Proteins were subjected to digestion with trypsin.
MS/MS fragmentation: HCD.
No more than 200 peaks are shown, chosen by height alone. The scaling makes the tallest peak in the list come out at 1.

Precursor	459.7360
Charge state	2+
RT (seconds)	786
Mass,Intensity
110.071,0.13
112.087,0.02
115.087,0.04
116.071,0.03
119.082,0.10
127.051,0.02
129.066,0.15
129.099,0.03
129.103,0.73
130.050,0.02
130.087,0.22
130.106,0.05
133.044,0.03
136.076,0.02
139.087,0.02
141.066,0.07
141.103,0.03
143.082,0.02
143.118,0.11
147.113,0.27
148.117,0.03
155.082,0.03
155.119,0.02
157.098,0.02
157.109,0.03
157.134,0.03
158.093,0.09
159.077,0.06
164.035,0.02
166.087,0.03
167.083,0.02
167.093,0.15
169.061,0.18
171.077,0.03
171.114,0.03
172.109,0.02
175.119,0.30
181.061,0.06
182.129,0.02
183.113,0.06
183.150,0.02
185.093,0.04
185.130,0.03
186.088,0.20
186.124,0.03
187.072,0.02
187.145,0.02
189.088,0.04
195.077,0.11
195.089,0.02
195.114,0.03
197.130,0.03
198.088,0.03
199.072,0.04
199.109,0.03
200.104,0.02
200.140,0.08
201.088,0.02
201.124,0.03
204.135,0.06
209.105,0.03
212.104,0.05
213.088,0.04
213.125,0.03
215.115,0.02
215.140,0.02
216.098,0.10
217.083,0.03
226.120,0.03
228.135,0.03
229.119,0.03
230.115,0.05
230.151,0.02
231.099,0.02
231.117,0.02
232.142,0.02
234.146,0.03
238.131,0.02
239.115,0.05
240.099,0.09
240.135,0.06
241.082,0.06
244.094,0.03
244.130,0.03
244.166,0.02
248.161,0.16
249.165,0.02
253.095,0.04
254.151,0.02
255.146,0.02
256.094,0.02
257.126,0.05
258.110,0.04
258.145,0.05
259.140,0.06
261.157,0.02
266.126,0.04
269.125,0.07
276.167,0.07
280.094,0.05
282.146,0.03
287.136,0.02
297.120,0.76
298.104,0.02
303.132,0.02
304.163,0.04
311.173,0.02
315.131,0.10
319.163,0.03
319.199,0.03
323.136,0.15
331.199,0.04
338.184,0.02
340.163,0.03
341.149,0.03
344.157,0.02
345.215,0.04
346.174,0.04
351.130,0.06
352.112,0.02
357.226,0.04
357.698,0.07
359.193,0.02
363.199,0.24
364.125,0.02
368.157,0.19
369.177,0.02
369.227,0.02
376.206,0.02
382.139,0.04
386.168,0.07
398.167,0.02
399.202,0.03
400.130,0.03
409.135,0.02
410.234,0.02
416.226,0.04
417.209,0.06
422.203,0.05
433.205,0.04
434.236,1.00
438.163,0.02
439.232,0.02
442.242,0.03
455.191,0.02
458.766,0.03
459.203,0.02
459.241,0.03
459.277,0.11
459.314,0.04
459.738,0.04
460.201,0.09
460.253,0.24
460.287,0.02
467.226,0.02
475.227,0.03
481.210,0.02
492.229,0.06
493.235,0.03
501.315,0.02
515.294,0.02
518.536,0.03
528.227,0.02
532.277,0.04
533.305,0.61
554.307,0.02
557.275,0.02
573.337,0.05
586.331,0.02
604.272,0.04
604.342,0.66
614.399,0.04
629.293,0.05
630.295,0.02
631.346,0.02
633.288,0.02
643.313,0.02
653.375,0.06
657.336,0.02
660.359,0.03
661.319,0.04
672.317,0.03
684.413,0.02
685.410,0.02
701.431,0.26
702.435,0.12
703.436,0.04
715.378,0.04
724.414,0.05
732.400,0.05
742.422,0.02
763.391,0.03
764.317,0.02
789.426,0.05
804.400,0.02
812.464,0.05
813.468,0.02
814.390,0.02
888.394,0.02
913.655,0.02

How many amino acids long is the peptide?
It has 9 residues.

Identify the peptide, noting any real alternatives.
EGQAVASTR - 0.99

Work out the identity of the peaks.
{"112.087": "R-NH3 immonium", "143.118": "internal AV-CO", "157.109": "y1-H2O", "158.093": "y1-NH3", "159.077": "a2", "169.061": "b2-H2O", "171.077": "internal ST-H2O", "171.114": "internal AV", "172.109": "internal QA-CO", "175.119": "y1", "186.088": "internal GQ", "187.072": "b2", "189.088": "internal ST", "200.104": "internal QA", "240.135": "internal VAS-H2O", "257.126": "internal GQA", "258.145": "internal VAS", "259.140": "y2-NH3", "276.167": "y2", "287.136": "a3", "297.120": "b3-H2O", "298.104": "b3-NH3", "315.131": "b3", "346.174": "y3-NH3", "357.698": "y7-H2O^2", "359.193": "internal VAST", "363.199": "y3", "368.157": "b4-H2O", "386.168": "b4", "416.226": "y4-H2O", "417.209": "y4-NH3", "434.236": "y4", "459.738": "precursor^2", "467.226": "b5-H2O", "515.294": "y5-H2O", "533.305": "y5", "586.331": "y6-H2O", "604.342": "y6", "715.378": "y7-NH3", "732.400": "y7", "789.426": "y8"}

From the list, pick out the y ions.
y1, y2, y3, y4, y5, y6, y7 and y8.

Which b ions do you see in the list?
b2, b3 and b4.